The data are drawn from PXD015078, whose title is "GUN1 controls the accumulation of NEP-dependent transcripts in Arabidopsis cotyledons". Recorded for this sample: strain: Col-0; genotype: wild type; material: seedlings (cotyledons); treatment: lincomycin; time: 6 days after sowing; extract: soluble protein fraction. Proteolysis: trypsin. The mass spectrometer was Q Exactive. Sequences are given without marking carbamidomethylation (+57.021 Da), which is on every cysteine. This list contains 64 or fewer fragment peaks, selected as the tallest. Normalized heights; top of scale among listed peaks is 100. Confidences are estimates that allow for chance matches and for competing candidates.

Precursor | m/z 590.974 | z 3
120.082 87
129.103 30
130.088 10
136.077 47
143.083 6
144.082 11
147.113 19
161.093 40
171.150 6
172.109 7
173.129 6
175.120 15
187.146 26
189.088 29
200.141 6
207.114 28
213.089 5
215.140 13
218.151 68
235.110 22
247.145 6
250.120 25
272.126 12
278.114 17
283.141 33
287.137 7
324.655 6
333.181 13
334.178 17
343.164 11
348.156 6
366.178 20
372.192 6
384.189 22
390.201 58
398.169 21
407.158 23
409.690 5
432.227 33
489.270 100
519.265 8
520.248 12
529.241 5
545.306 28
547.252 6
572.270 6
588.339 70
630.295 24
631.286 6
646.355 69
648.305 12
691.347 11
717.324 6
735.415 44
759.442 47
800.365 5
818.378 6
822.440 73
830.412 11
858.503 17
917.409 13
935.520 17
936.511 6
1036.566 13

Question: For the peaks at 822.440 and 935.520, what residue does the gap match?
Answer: Peak-to-peak difference 113.080; matches leucine or isoleucine (L/I), residue mass 113.084.

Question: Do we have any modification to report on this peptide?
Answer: No reportable modification.

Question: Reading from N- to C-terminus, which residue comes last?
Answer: Residue: lysine (K).

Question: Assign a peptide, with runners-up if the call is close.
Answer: TSPGQTYTLSFVVGDAK
Certainty: almost certain, 99%

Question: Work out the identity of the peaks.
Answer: 489.270 is y(5)+ | 120.082 is immonium F | 822.440 is y(8)+ | 588.339 is y(6)+ | 218.151 is y(2)+ | 390.201 is y(4)+ | 136.077 is immonium Y | 735.415 is y(7)+ | 161.093 is a(2)+ | 283.141 is int(PGQ) | 129.103 is y(1)-H2O+ | 189.088 is b(2)+ | 207.114 is int(SF-CO) | 187.146 is int(TL-CO) | 235.110 is int(SF) | 384.189 is int(PGQT) | 147.113 is y(1)+ | 334.178 is int(SFV) | 935.520 is y(9)+ | 333.181 is y(3)+ | 1036.566 is y(10)+ | 215.140 is int(TL) | 648.305 is int(PGQTYT) | 272.126 is int(VGD) | 343.164 is b(4)+ | 130.088 is y(1)-NH3+ | 287.137 is int(GQT) | 818.378 is b(8)-H2O+ | 200.141 is y(2)-H2O+ | 547.252 is int(PGQTY) | 717.324 is b(7)-H2O+ | 247.145 is int(FV) | 572.270 is b(6)+ | 372.192 is y(4)-H2O+

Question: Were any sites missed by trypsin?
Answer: The peptide contains none.

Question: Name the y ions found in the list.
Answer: y1, y2, y3, y4, y5, y6, y7, y8, y9 and y10.